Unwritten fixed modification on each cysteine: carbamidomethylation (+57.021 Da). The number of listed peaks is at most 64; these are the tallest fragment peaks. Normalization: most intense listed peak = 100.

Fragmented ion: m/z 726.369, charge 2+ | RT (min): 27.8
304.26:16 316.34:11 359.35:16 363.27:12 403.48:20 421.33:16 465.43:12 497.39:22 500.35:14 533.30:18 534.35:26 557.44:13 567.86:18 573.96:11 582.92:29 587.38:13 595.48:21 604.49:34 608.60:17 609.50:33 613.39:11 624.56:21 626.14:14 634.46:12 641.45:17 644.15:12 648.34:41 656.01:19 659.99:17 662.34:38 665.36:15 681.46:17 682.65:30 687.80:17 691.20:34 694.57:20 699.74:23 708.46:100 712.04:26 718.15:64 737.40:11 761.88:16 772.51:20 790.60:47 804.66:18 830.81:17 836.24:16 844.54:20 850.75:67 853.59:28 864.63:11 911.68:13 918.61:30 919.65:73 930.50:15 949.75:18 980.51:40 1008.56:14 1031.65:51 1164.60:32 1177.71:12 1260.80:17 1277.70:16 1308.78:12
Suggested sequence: SFSVIQAACEALR [confident, 99%]
Modifications: only the fixed ones
Theoretical neutral mass: 1450.7238 Da
Explained intensity: 26%
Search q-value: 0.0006
Peak identities: 359.35 (y3); 648.34 (y5); 790.60 (y7); 918.61 (y8); 1031.65 (y9); 609.50 (y11++); 421.33 (b4); 534.35 (b5); 662.34 (b6); 804.66 (b8); 1164.60 (b11); 1277.70 (b12); 772.51 (y7-H2O); 304.26 (b3-H2O)

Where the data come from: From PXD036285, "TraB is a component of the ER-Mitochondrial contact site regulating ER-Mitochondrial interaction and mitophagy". The sample was obtained from Arabidopsis thaliana. The sample: material: cell suspension culture; strain: PSB-D. The peptides come from proteins digested with trypsin. MS/MS acquired on LTQ Orbitrap Velos. Fragments were measured at unit resolution, so match them within 0.5 m/z.